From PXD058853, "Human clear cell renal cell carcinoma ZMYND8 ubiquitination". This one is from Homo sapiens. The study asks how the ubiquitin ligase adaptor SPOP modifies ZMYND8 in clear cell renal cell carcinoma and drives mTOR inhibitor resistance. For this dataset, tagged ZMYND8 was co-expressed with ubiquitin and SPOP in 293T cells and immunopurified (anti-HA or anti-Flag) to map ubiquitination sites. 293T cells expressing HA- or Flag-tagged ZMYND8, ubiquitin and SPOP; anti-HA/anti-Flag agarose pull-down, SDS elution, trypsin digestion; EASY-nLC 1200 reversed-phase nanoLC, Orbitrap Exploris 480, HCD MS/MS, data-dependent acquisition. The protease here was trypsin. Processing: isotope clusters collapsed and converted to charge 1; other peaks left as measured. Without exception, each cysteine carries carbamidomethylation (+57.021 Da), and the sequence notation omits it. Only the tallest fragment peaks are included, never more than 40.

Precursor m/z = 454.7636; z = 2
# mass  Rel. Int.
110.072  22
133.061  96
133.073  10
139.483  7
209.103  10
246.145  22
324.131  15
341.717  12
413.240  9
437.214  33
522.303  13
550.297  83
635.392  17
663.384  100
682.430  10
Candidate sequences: no confident match